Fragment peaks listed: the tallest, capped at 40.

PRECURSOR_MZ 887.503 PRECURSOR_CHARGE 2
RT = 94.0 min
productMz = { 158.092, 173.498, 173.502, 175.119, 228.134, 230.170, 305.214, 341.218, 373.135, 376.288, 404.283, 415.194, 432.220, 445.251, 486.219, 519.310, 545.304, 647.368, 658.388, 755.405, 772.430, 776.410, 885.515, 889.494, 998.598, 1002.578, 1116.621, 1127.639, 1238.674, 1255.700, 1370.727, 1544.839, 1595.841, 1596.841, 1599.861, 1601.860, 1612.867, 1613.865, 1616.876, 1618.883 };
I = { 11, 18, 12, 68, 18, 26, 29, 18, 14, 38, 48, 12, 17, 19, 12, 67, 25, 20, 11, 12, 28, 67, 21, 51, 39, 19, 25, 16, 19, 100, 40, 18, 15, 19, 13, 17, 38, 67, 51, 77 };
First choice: (+304.21)-VDQEIINIIQER
Conf.: very high
Mods: a TMTpro tag on the N-terminus
Monoisotopic mass: 1772.9957 Da
Explained intensity: 68%
Bonds covered: 10 of 11
Source protein: NADH dehydrogenase [ubiquinone] 1 beta subcomplex subunit 10 (Ndufb10, A6HCX0)
Position in protein: 98-109
Measured neutral mass: 1772.991 Da
Residues the ladder does not order: Q10-E11
Fragment ions: {"y10+": 1255.700, "y1+": 175.119, "b4+": 776.410, "b2+": 519.310, "b5+": 889.494, "b1+": 404.283, "y11+": 1370.727, "y8+": 998.598, "a1+": 376.288, "whole tag": 305.214, "y6+": 772.430, "y4+": 545.304, "b7+": 1116.621, "y7+": 885.515, "b3+": 647.368, "y10-NH3+": 1238.674, "b6+": 1002.578, "int(IN)": 228.134, "int(IIN)": 341.218, "y3+": 432.220, "y9+": 1127.639, "int(DQE)": 373.135, "int(DQEI)": 486.219, "y6-NH3+": 755.405, "y3-NH3+": 415.194, "y5+": 658.388, "y1-NH3+": 158.092}

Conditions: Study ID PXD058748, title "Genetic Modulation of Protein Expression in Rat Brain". Species sampled: Rattus norvegicus. Cleaved with trypsin. The fragmentation method was HCD, and the measurements were made on Orbitrap Fusion.